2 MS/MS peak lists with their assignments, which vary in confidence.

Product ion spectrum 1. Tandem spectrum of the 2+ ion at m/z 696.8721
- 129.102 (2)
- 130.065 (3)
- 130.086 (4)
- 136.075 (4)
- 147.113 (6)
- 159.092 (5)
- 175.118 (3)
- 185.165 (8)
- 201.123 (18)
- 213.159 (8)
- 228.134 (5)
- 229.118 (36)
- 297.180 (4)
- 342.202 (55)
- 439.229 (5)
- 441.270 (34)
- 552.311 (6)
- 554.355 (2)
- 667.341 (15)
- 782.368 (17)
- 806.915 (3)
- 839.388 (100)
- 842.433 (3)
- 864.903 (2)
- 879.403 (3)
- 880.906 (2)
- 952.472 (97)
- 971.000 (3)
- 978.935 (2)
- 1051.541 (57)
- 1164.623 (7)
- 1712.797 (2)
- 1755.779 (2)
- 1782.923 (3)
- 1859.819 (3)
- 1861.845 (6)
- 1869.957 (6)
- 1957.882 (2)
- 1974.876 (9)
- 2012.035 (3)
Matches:
1. DIIVIGN[Deamidated]DITYR (high)
Error: +0.0 ppm
Share of listed intensity explained: 85%
Annotated peaks:
m/z 136.075: imm Y
m/z 175.118: y1
m/z 185.165: internal IV-CO
m/z 201.123: a2
m/z 213.159: internal IV
m/z 229.118: b2
m/z 342.202: b3
m/z 439.229: y3
m/z 441.270: b4
m/z 552.311: y4
m/z 554.355: b5
m/z 667.341: y5
m/z 782.368: y6
m/z 839.388: y7
m/z 952.472: y8
m/z 1051.541: y9
m/z 1164.623: y10

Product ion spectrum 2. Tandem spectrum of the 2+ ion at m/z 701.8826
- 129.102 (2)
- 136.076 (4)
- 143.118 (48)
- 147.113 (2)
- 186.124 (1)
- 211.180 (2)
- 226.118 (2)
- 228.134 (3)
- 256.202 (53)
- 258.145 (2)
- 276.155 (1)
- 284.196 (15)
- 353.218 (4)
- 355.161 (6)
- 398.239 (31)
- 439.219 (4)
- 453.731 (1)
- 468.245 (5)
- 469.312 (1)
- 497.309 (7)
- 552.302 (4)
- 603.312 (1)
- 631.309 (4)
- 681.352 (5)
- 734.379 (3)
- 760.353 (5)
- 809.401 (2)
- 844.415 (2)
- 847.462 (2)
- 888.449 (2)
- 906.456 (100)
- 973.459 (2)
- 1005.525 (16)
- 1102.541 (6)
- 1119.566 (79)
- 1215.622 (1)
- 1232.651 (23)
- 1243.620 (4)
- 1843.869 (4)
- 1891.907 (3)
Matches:
1. [Carbamidomethyl]-ILNVPQELYEK (medium)
Annotated peaks:
m/z 129.102: y1-H2O
m/z 136.076: imm Y
m/z 143.118: a1
m/z 147.113: y1
m/z 226.118: internal PQ
m/z 228.134: internal LN
m/z 256.202: a2
m/z 258.145: y2-H2O
m/z 276.155: y2
m/z 284.196: b2
m/z 355.161: internal PQE
m/z 398.239: b3
m/z 439.219: y3
m/z 453.731: y7++
m/z 468.245: internal PQEL
m/z 469.312: a4
m/z 497.309: b4
m/z 552.302: y4
m/z 631.309: internal PQELY
m/z 760.353: internal PQELYE
m/z 809.401: y6
m/z 888.449: y7-H2O
m/z 906.456: y7
m/z 1005.525: y8
m/z 1102.541: y9-NH3
m/z 1119.566: y9
m/z 1215.622: y10-NH3
m/z 1232.651: y10

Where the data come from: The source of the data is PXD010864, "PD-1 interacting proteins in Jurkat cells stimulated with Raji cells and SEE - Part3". The biological source of the sample is Homo sapiens. Sample conditions: strain: Jurkat T cells with Raji B cells; material: cell lysate; extract: Strep-Tactin affinity purification of PD-1 complexes. Proteins were proteolysed with trypsin. Instrument for these spectra: Orbitrap Fusion Lumos. The software merged each recognised isotope cluster into one peak at charge 1.